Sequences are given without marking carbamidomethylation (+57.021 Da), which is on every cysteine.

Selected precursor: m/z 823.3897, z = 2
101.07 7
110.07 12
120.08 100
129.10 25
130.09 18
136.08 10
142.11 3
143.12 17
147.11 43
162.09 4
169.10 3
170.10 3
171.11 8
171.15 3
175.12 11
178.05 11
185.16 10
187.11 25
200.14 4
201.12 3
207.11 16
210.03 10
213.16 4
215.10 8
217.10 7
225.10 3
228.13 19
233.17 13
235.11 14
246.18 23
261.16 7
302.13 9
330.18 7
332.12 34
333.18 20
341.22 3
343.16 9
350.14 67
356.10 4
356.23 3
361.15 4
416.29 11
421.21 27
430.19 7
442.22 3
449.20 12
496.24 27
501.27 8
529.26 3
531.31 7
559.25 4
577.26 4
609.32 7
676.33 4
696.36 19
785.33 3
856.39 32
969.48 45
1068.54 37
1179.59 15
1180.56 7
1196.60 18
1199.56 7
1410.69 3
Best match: FSDVQVLCSLYGEK picked at isotope +1
Probability correct: 0.90
Elemental formula: C73H113N17O24S | Monoisotopic mass: 1643.7865 Da | Matched intensity: 76% | Backbone bonds with an ion: 11 of 13 | Protein: Envoplakin (EVPL, Q92817) | Position in protein: 617-630 | Observed mass: 1644.765 Da (M+1 peak) | Order not shown by the fragments: F1-S2, G12-E13
Fragment annotation:
147.11,y1
333.18,y3
496.24,y4
609.32,y5
696.36,y6
856.39,y7
969.48,y8
1068.54,y9
1196.60,y10
1410.69,y12
235.11,b2
350.14,b3
449.20,b4
577.26,b5
676.33,b6
129.10,y1-H2O
130.09,y1-NH3
217.10,b2-H2O
332.12,b3-H2O
559.25,b5-H2O
207.11,a2
421.21,a4
185.16,internal VL-CO
187.11,internal DV-CO
200.14,internal VQ-CO
201.12,internal SL
213.16,internal VL
215.10,internal DV
228.13,internal VQ
302.13,internal SDV
341.22,internal QVL
361.15,internal LCS
430.19,internal SDVQ
101.07,immonium Q
120.08,immonium F
136.08,immonium Y

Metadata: Origin (species): Homo sapiens. Sample conditions: material: colon tissue; method: LC-MS/MS, Q Exactive HF. Digestion was done with trypsin. Frag. method: HCD.